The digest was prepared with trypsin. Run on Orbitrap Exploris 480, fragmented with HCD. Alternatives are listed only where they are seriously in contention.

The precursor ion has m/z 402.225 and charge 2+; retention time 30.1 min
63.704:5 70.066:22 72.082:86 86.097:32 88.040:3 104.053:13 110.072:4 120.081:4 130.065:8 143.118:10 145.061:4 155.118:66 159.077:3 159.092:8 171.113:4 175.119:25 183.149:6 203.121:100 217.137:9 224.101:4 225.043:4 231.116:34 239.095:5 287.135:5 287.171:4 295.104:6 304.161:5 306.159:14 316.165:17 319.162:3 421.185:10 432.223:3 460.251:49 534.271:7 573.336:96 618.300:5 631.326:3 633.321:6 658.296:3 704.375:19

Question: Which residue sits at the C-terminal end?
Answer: Residue: arginine (R).

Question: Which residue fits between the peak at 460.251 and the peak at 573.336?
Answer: The residue matching the gap of 113.085 is leucine or isoleucine (L/I), residue mass 113.084.

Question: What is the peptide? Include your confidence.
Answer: VMLGVER - almost certain

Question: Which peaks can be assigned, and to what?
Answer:
175.119: y1
304.161: y2
460.251: y4
573.336: y5
287.171: y5++
704.375: y6
231.116: b2
287.135: y2-NH3
203.121: a2
143.118: internal LG-CO
171.113: internal LG
72.082: V immonium
86.097: L/I immonium
104.053: M immonium

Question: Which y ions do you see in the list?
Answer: y1, y2, y4, y5 and y6.